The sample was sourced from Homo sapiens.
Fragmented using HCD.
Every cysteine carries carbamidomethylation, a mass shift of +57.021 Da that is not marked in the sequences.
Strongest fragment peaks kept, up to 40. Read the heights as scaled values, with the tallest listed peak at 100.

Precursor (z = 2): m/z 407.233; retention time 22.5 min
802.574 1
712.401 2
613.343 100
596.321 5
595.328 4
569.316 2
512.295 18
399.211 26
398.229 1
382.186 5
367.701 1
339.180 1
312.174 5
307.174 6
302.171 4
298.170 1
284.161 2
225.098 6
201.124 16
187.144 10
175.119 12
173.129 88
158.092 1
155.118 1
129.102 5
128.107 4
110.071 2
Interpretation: TVTISHR
Confidence: firm, 99%
Chemical formula: C34H60N12O11
Calculated monoisotopic mass: 812.4505 Da
Intensity explained: 92%
Protein match: Bifunctional methylenetetrahydrofolate dehydrogenase/cyclohydrolase, mitochondrial (MTHFD2, P13995)
Position in protein: 227-233
Neutral mass: 812.451 Da
Fragment ions:
- 110.071: imm(H)
- 158.092: y1-NH3
- 173.129: a2
- 175.119: y1
- 201.124: b2
- 225.098: internal SH
- 284.161: b3-H2O
- 298.170: y5-H2O++
- 302.171: b3
- 307.174: y5++
- 312.174: y2
- 382.186: y3-NH3
- 398.229: parent-H2O++
- 399.211: y3
- 512.295: y4
- 595.328: y5-H2O
- 596.321: y5-NH3
- 613.343: y5